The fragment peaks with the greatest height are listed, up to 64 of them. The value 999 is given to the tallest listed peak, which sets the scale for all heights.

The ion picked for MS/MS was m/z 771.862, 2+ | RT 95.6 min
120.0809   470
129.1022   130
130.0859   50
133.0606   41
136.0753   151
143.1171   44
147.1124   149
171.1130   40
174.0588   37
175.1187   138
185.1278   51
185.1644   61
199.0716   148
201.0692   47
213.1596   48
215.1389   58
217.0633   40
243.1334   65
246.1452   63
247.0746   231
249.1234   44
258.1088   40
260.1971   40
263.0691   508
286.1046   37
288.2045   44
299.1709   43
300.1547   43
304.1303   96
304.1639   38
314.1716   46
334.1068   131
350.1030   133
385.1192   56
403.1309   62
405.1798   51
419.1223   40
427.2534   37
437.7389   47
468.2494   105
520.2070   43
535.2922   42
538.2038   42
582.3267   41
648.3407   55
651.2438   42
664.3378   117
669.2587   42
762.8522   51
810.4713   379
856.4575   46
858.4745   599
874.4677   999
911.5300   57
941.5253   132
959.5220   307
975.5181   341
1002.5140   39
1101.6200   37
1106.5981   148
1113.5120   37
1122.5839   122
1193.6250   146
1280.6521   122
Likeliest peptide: MDSSFTPIEQM[Oxidation]LK (very strong)
Mods: oxidation on M11
Formula: C66H107N15O23S2
Monoisotopic mass: 1541.7106 Da
Protein match: Transcriptional repressor MprA (mprA, P0ACS1)
Residues: 1-13
Protein's organism: Escherichia coli
Observed mass: 1541.709 Da
Fragment matches:
- 120.0809: imm(F)
- 129.1022: y1-H2O
- 130.0859: y1-NH3
- 147.1124: y1
- 247.0746: b2
- 260.1971: y2
- 334.1068: b3
- 403.1309: b4-H2O
- 437.7389: y7²⁺
- 535.2922: y4
- 651.2438: b6-H2O
- 664.3378: y5
- 669.2587: b6
- 762.8522: prec-H2O²⁺
- 810.4713: y7-CH4SO
- 856.4575: y7-H2O
- 874.4677: y7
- 975.5181: y8
- 1122.5839: y9

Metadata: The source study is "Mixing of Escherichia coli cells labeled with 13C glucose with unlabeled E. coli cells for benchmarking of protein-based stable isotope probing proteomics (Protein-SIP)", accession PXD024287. The sample under study is from Escherichia coli. Experimental condition: strain: K-12; material: cell pellet; medium: M9 minimal medium with glucose. Protein digestion was performed with trypsin. Peptides were fragmented with HCD and the spectra were recorded on Q Exactive Plus.